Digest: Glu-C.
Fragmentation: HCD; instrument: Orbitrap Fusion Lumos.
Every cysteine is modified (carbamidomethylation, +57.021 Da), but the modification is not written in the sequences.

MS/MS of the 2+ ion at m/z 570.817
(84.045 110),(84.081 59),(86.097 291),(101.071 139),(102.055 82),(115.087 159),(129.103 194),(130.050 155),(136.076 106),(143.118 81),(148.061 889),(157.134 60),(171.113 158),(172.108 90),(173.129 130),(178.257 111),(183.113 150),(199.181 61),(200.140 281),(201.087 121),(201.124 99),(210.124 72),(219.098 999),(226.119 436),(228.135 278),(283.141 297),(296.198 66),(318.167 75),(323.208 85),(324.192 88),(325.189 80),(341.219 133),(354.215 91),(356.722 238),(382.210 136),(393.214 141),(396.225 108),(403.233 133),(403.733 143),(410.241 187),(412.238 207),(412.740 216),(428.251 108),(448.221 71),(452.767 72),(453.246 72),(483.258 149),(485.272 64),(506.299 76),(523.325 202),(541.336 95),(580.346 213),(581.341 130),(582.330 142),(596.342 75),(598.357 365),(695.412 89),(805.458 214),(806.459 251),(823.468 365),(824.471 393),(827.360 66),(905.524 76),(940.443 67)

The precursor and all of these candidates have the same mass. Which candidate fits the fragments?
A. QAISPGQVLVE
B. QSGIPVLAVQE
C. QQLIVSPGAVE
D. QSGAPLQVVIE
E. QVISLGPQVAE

E: QVISLGPQVAE. Per candidate, the matched b and y ions number 1 for A, 4 for B, 3 for C, 1 for D and 10 for E.

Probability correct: 99%
Annotated peaks:
| m/z | ion |
|---|---|
| 148.061 | y1 |
| 219.098 | y2 |
| 318.167 | y3 |
| 228.135 | b2 |
| 341.219 | b3 |
| 428.251 | b4 |
| 541.336 | b5 |
| 598.357 | b6 |
| 695.412 | b7 |
| 823.468 | b8 |
| 130.050 | y1-H2O |
| 201.087 | y2-H2O |
| 210.124 | b2-H2O |
| 323.208 | b3-H2O |
| 324.192 | b3-NH3 |
| 410.241 | b4-H2O |
| 523.325 | b5-H2O |
| 580.346 | b6-H2O |
| 805.458 | b8-H2O |
| 101.071 | a1 |
| 200.140 | a2 |
| 143.118 | internal-LG-CO |
| 171.113 | internal-LG |
| 173.129 | internal-IS-CO |
| 183.113 | internal-IS-H2O |
| 201.124 | internal-IS |
| 226.119 | internal-PQ |
| 283.141 | internal-GPQ |
| 325.189 | internal-PQV |
| 382.210 | internal-GPQV |
| 396.225 | internal-LGPQ |
| 84.045 | imm(E-H2O) |
| 86.097 | imm(L/I) |
| 102.055 | imm(E) |